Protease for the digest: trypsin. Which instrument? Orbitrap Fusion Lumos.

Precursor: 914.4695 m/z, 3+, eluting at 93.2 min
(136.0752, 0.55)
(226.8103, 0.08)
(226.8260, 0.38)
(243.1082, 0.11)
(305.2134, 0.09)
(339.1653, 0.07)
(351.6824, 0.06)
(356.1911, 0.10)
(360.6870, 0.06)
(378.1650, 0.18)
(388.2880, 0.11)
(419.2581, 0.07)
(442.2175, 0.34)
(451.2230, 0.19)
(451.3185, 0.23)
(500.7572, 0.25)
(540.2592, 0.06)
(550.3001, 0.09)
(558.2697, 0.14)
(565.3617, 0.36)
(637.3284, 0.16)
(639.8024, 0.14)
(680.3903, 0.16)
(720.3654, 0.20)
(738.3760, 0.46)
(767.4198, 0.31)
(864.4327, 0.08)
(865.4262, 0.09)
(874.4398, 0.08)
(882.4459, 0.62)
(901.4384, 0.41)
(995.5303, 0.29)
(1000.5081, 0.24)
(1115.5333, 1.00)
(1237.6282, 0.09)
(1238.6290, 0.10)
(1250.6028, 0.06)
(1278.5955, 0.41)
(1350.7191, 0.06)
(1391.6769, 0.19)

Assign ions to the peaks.
451.3185 y1
565.3617 y2
680.3903 y3
767.4198 y4
882.4459 y5
995.5303 y6
1237.6282 y8
1350.7191 y9
419.2581 b1
550.3001 b2
637.3284 b3
738.3760 b4
901.4384 b5
1000.5081 b6
1115.5333 b7
1278.5955 b8
1391.6769 b9
864.4327 y5-H2O
865.4262 y5-NH3
720.3654 b4-H2O
1250.6028 a8
243.1082 int NQ
356.1911 int INQ
378.1650 int YVD
136.0752 immonium Y
305.2134 cleaved tag
1238.6290 y8 isotope

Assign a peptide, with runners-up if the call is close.
1) [TMTpro]-NMSTYVDYIINQIDSDNK[TMTpro] - 0.99

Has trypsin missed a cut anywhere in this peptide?
No missed sites.

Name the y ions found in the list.
y1, y2, y3, y4, y5, y6, y8 and y9.

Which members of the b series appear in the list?
b1, b2, b3, b4, b5, b6, b7, b8 and b9.